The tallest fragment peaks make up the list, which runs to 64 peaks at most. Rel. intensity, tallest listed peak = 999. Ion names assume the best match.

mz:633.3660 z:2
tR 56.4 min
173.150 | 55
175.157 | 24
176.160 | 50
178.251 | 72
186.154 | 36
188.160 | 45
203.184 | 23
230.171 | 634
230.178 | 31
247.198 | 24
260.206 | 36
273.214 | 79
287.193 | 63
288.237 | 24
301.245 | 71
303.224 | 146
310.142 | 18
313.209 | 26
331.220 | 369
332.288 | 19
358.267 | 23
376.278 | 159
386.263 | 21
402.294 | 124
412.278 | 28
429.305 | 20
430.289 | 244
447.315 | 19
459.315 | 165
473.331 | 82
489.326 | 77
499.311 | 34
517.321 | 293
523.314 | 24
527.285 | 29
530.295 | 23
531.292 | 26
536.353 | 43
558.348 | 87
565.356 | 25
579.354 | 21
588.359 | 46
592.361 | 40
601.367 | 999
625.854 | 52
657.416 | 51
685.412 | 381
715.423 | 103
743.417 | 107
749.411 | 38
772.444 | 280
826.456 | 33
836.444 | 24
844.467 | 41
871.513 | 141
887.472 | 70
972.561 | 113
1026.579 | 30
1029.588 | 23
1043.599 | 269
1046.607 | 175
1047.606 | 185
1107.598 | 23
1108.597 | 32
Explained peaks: {"cleaved tag": 230.171, "a1": 303.224, "b1": 331.220, "y1-H2O": 358.267, "y1": 376.278, "a2": 402.294, "b2-H2O": 412.278, "b2": 430.289, "y2-CH4SO": 459.315, "a3": 489.326, "b3-H2O": 499.311, "b3": 517.321, "y2": 523.314, "y3-CH4SO": 588.359, "precursor-CH4SO^2": 601.367, "y4-CH4SO": 685.412, "a5": 715.423, "b5": 743.417, "y4": 749.411, "y5-CH4SO": 772.444, "b6-CH4SO": 826.456, "y5": 836.444, "y6-CH4SO": 871.513}
Top hit: [TMT6plex]-TVSPEM[Oxidation]K[TMT6plex]
Match confidence: secure
Close rivals: none close
Modified residues: a TMT 6/10/11-plex tag on the N-terminus, oxidation on M6 and a TMT 6/10/11-plex tag on K7; Chemical formula: C49[13C]8H98N10[15N]2O17S; Precursor mass error: +5.7 ppm; Matched intensity: 67%; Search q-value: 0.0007; Taxon: Desulfitobacterium hafniense; Order taken from the database: P4-E5

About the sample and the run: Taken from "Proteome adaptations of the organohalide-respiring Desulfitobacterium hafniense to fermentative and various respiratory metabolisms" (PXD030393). The origin of the sample is Desulfitobacterium hafniense DCB-2. The sample: strain: DCB-2; material: cells; extract: OFF-Gel peptide fraction; fraction: 07. Digestion protease: trypsin. Fragmentation was carried out by HCD, with Orbitrap Fusion Lumos as the instrument.